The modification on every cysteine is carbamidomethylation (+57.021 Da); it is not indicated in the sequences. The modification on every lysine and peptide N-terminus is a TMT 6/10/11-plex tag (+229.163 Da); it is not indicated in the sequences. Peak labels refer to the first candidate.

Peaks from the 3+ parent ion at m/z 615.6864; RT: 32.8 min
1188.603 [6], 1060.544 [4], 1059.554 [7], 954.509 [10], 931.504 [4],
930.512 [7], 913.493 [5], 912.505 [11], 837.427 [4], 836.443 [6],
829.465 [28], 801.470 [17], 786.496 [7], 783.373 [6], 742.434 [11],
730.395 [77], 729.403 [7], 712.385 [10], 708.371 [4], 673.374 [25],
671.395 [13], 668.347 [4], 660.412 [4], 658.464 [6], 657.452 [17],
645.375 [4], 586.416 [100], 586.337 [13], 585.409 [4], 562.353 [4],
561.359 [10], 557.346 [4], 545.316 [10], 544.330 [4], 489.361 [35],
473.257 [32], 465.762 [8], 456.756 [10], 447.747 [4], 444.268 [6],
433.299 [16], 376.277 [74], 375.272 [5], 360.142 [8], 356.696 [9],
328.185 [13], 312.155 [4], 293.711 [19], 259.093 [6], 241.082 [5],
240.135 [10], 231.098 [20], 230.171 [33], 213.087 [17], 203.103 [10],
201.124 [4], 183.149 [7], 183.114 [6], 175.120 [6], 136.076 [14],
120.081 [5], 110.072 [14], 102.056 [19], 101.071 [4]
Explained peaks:
376.277 y1
489.361 y2
586.416 y3
293.711 y3 2+
657.452 y4
786.496 y5
473.257 b3
586.337 b4
673.374 b5
730.395 b6
829.465 b7
930.512 b8
1059.554 b9
1188.603 b10
712.385 b6-H2O
912.505 b8-H2O
645.375 a5
801.470 a7
183.114 LS-H2O internal
201.124 LS internal
203.103 TE-CO internal
213.087 TE-H2O internal
231.098 TE internal
241.082 EE-H2O internal
259.093 EE internal
360.142 TEE internal
102.056 imm(E)
230.171 intact tag
Candidates: {"GADLSGVTEEAPLK": "firm"}
Modifications: only the fixed ones; Theoretical neutral mass: 1844.0297 Da; Error: +4.2 ppm; Matched intensity: 70%; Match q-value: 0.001; Precursor neutral mass: 1844.037 Da; Peptide ends: one end was not made by the enzyme; Order not shown by the fragments: G1-D3

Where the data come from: Sampled organism(s): Homo sapiens. The sample: run type: fraction series; material: synovial tissue; mixed groups: rheumatoid arthritis pools and osteoarthritis pools; extract: high pH reversed-phase peptide fraction. Enzyme: trypsin. Acquisition details: instrument Q Exactive, fragmentation HCD.